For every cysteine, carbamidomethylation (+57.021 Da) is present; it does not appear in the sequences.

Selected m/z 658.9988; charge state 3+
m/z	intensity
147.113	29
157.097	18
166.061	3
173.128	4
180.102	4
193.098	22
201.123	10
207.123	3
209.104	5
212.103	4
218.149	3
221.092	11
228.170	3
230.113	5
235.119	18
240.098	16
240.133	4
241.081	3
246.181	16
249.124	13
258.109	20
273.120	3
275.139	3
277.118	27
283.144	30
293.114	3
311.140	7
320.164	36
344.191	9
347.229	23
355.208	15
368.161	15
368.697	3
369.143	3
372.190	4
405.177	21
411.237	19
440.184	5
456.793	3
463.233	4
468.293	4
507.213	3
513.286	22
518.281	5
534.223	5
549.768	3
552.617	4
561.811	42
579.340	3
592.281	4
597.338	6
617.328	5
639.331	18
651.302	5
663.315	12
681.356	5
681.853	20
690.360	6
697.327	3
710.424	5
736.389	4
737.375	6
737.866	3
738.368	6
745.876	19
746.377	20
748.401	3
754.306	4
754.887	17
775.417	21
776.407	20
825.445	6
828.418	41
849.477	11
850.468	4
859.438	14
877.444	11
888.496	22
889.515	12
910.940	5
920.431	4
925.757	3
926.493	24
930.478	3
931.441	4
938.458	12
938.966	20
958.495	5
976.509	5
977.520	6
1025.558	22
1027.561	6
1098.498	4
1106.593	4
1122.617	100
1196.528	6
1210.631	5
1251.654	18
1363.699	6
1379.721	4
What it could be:
1. VGYFEQEPHLDEALTVK | 0.99
Elemental formula: C90H135N21O29
Calculated monoisotopic mass: 1973.9735 Da
Share of listed intensity explained: 70%
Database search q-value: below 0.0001
Residues the ladder does not order: D11-L14
Fragment matches: y1 147.113, y2 246.181, y3 347.229, y7 775.417, y8 888.496, y9 1025.558, y9++ 513.286, y10 1122.617, y10++ 561.811, y11 1251.654, y12 1379.721, y12++ 690.360, y13++ 754.887, y14++ 828.418, y14+++ 552.617, y16++ 938.458, b2 157.097, b3 320.164, y2-H2O 228.170, y11-H2O++ 617.328, y12-H2O++ 681.356, y12-NH3++ 681.853, y13-H2O++ 745.876, y13-NH3++ 746.377, b10-NH3++ 592.281, TV-CO internal 173.128, GY-CO internal 193.098, TV internal 201.123, PH-CO internal 207.123, GY internal 221.092, EQ-CO internal 230.113, PH internal 235.119, EQ-H2O internal 240.098, FE-CO internal 249.124, EQ internal 258.109, FE internal 277.118, YF-CO internal 283.144, YF internal 311.140, GYF internal 368.161, FEQ internal 405.177, YFE internal 440.184, PHLD internal 463.233, FEQE internal 534.223, PHLDEA internal 663.315, y16++ isotope 938.966

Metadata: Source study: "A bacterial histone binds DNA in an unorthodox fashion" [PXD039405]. Sample details: organism: Bdellovibrio bacteriovorus; material: cells; extract: whole cell extract; method: Q Exactive, HCD, 120 min gradient. Cleaved with trypsin. Fragmentation technique: HCD.